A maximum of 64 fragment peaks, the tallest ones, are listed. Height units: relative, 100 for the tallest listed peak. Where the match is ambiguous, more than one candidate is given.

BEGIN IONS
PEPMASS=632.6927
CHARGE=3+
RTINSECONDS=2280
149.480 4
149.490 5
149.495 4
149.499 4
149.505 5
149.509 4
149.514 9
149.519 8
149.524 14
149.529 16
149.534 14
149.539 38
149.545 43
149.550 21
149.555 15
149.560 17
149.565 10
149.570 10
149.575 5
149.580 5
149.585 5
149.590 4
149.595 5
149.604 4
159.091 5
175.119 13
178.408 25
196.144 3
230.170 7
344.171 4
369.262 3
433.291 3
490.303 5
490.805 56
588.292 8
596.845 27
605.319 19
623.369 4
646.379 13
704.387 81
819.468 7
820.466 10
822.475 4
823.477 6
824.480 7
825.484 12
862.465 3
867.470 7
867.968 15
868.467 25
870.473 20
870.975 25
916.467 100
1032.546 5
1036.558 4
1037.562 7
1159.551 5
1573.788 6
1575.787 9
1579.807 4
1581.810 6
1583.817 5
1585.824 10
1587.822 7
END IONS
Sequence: [TMTpro]-K[TMTpro]QDPDVPFWR [very high, 99%]
Formula: C76[13C]14H136N18[15N]4O22
Calculated mass: 1895.0551 Da
Precursor mass error: +0.6 ppm
Matched intensity: 39%
Cleavages seen: 6 of 9
Protein's organism: Homo sapiens
Measured neutral mass: 1895.056 Da
Ion assignments: W immonium (159.091), y(1) (175.119), y(2)-NH3 (344.171), b(1)^2 (369.262), b(2)^2 (433.291), b(3)^2 (490.805), y(4)-NH3 (588.292), b(5)^2 (596.845), y(4) (605.319), b(6)^2 (646.379), y(5) (704.387), y(7) (916.467), y(9) (1159.551)

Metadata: Sample organism: Homo sapiens. The proteins had been digested by trypsin. Acquisition: HCD on Orbitrap Fusion Lumos.